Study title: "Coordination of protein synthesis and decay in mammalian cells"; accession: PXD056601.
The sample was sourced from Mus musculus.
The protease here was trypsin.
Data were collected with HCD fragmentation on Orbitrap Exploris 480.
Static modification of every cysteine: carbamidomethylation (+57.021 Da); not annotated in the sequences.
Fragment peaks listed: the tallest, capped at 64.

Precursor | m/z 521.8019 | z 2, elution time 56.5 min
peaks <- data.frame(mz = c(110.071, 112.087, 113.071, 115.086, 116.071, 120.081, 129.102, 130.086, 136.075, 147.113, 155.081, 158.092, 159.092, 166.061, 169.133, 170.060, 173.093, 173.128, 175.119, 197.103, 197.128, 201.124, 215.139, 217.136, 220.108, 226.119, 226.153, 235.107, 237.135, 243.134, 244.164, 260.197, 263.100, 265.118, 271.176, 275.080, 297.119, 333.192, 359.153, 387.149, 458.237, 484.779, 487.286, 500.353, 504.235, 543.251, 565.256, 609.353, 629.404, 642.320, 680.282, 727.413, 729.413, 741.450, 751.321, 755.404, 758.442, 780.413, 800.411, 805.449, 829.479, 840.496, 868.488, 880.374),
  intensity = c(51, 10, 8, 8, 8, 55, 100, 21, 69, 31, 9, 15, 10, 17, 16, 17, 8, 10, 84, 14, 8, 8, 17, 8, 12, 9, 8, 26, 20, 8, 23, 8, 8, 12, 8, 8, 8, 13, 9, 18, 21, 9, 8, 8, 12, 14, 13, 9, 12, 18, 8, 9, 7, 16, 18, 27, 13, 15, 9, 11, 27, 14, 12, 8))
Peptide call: GRAEEVLLR, probability 99%
Elemental formula: C44H79N15O14
Calculated mass: 1041.5931 Da
Matched intensity: 26%
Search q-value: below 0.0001
Organism: Mus musculus
Order not shown by the fragments: G1-R2
Peak labels: Imm-R-NH3 = 112.087, y1-NH3 = 158.092, y1 = 175.119, b2-NH3 = 197.103, y2-NH3 = 271.176, y8-NH3++ = 484.779, y4 = 500.353, b5 = 543.251, y5 = 629.404, b6 = 642.320, a7 = 727.413, b7 = 755.404, y6 = 758.442, y7 = 829.479, a8 = 840.496, b8 = 868.488